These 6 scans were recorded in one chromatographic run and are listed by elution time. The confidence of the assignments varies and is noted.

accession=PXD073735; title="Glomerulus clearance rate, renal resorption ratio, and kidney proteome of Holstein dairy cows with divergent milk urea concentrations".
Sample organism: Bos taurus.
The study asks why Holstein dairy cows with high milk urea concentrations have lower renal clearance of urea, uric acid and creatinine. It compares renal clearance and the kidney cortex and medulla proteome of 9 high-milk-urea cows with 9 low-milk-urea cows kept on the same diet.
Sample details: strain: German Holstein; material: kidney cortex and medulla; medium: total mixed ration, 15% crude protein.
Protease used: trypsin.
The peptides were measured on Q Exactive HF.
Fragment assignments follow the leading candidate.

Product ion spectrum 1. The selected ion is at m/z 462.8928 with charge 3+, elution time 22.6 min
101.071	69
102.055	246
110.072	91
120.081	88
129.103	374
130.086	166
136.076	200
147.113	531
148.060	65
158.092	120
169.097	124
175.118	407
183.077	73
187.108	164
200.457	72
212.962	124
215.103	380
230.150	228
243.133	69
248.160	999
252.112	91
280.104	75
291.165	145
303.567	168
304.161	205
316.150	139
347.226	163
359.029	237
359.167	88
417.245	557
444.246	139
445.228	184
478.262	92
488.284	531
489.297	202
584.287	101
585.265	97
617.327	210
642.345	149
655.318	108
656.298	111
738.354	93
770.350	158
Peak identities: 175.118 y1+ +R, 304.161 y2+ +E, 417.245 y3+ +L, 488.284 y4+ +A, 617.327 y5+ +E, 359.167 b3+ +N(deam)SR, 585.265 b5+ +PE, 656.298 b6+ +A, 770.350 b7+ +N, 158.092 y1-NH3+, 584.287 y10-NH3++, 102.055 Imm-E
Best hit: N(deam)SRPEANEALER
ID confidence: 95%
Elemental formula: C55H91N19O23 | Monoisotopic mass: 1385.6535 Da | Precursor mass error: +2.2 ppm | Intensity explained: 33% | Bond coverage: 8 of 11 | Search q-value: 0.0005

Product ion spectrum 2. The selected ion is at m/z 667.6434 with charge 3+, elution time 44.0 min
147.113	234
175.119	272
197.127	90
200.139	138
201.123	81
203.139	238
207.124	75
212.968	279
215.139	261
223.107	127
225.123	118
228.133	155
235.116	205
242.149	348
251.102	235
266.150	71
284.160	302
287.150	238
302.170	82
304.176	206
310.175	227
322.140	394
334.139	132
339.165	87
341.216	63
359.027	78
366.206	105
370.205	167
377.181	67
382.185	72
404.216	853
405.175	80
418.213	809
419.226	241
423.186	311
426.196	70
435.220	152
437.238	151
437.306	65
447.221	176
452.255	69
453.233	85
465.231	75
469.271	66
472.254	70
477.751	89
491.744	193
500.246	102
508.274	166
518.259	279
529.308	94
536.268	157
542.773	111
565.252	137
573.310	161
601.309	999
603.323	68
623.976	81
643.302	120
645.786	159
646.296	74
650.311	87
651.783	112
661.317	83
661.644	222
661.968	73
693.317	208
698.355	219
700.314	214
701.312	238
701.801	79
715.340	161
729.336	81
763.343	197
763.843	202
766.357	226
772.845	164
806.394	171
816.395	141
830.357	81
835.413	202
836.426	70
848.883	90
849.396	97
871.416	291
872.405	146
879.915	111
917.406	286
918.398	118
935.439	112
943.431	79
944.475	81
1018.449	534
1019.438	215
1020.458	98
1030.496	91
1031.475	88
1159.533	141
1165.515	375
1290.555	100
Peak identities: 147.113 y1+ +K, 310.175 y2+ +Y, 715.340 y6+, 830.357 y7+ +D, 917.406 y8+ +S, 1018.449 y9+ +T, 1165.515 y10+ +F, 651.783 y11++ +H, 700.314 y12++ +P, 848.883 y15++ +PAE, 304.176 b2+ +FR, 601.309 b5+ +PAE, 698.355 b6+ +P, 835.413 b7+ +H, 418.213 b7++, 491.744 b8++ +F, 643.302 b11++ +TSD, 287.150 b2-NH3+, 763.343 b14-H2O++, 763.843 b14-NH3++, 918.398 b16-H2O++, 573.310 a5+, 661.317 p-H2O+++, 661.644 p-NH3+++, 382.185 int(PHF)
Best hit: FRPAEPHFTSDGNSFYK as its M+1 isotope
ID confidence: 90%
Elemental formula: C92H126N24O27 | Monoisotopic mass: 1998.9224 Da | Intensity explained: 36% | Bond coverage: 10 of 16

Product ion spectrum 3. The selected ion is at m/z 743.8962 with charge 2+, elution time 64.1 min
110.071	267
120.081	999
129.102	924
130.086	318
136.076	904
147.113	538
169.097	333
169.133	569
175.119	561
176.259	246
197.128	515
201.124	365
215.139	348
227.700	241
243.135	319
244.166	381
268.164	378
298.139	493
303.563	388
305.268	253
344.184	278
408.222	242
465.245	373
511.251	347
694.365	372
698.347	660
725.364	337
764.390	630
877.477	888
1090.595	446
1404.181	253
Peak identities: 147.113 y1+ +K, 408.222 y4+ +GGF, 465.245 y5+ +G, 764.390 y8+ +GE(me)V, 877.477 y9+ +L, 1090.595 y11+ +NV, 694.365 y14++ +PAE, 197.128 b2+ +VP, 268.164 b3+ +A, 511.251 b5+ +EN, 129.102 y1-H2O+, 130.086 y1-NH3+, 169.133 a2+, 169.097 int(PA), 215.139 int(E(me)V-CO), 243.135 int(E(me)V), 298.139 int(PAE), 120.081 Imm-F
Best hit: VPAENVLGE(me)VGGGFK
ID confidence: 85%
Elemental formula: C67H107N17O21 | Monoisotopic mass: 1485.7827 Da | Precursor mass error: -3.3 ppm | Intensity explained: 64% | Bond coverage: 10 of 14 | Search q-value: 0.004

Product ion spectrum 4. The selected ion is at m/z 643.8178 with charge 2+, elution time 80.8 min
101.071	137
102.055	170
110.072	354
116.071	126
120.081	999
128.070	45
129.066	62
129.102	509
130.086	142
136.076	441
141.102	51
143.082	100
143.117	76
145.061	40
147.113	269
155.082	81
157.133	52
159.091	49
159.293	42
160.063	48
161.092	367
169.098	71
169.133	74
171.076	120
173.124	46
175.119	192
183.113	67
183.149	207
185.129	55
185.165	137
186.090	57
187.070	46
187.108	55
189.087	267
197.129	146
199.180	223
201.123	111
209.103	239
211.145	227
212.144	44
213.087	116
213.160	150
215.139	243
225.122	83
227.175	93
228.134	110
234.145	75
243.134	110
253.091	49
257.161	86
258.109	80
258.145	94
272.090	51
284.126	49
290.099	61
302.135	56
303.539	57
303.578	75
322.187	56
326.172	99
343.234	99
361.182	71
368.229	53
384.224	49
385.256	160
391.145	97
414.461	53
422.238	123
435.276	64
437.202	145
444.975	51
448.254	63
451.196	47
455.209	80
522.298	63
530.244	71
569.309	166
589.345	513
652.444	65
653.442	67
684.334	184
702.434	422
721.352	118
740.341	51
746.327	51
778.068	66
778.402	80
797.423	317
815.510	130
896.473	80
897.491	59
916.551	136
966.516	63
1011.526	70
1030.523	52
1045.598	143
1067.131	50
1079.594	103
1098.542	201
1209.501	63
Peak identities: 147.113 y1+ +K, 422.238 y3+ +FQ, 569.309 y4+ +F, 684.334 y5+ +D, 797.423 y6+ +L, 896.473 y7+ +V, 1011.526 y8+ +D, 1098.542 y9+ +S, 189.087 b2+ +TS, 391.145 b4+ +SD, 129.102 y1-H2O+, 130.086 y1-NH3+, 257.161 y2-H2O+, 258.145 y2-NH3+, 171.076 b2-H2O+, 258.109 b3-H2O+, 161.092 a2+, 272.090 int(SSD-H2O), 284.126 int(SDV-H2O), 290.099 int(SSD), 302.135 int(SDV), 101.071 Imm-Q, 120.081 Imm-F
Best hit: TSSDVLDFFQK
ID confidence: 99%
Elemental formula: C58H87N13O20 | Monoisotopic mass: 1285.6190 Da | Precursor mass error: +1.6 ppm | Intensity explained: 35% | Bond coverage: 8 of 10 | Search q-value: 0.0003

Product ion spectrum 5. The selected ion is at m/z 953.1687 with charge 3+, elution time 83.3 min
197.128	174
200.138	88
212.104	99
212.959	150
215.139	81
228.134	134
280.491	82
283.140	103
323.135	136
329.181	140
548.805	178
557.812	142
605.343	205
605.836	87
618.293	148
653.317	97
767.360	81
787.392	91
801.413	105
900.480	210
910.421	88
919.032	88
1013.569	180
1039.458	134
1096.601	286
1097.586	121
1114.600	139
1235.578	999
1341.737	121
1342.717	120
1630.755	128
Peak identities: 767.360 y7+, 910.421 y8+ +E(me), 1039.458 y9+ +E, 1235.578 y11+ +PV, 618.293 y11++, 801.413 b7+, 900.480 b8+ +V, 1013.569 b9+ +I, 1114.600 b10+ +T, 1341.737 b12+ +IN, 200.138 y2-H2O+, 1096.601 b10-H2O+, 1097.586 b10-NH3+, 197.128 int(PV), 212.104 int(NP), 215.139 int(IT), 228.134 int(QV), 283.140 int(NPA), 329.181 int(TIN)
Best hit: LPIFDSQVITINPALPVEE(me)AAEDYAK
ID confidence: 35%

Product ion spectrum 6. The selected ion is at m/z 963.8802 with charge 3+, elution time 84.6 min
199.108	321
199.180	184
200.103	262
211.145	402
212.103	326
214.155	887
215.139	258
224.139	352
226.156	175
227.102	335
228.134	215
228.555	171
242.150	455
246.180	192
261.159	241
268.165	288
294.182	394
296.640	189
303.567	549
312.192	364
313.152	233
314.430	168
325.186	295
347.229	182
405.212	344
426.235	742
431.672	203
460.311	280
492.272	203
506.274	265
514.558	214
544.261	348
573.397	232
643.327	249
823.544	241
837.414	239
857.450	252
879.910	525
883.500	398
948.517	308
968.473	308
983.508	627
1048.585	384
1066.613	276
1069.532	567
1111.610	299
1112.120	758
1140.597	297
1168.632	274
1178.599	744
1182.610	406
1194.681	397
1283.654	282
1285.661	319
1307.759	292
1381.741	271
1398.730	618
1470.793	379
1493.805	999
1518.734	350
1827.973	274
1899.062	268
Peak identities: 246.180 y2+ +VK, 347.229 y3+ +T, 460.311 y4+ +L, 573.397 y5+ +L, 823.544 y7+ +HL, 1066.613 y9+ +DQ, 1194.681 y10+ +Q, 1307.759 y11+ +L, 1827.973 y15+, 1111.610 y19++, 1168.632 y20++ +N, 242.150 b2+ +QL, 224.139 b2-H2O+, 214.155 a2+, 294.182 int(LPT-H2O), 312.192 int(LPT), 325.186 int(LNP), 405.212 int(YLQ), 426.235 int(PTLN), 1112.120 y19++ isotope
Best hit: QLPTLNPILADIEYLQDQHLLLTVK as its M+1 isotope
ID confidence: 98%
Elemental formula: C133H218N32O39 | Monoisotopic mass: 2887.6059 Da | Intensity explained: 34% | Bond coverage: 12 of 24 | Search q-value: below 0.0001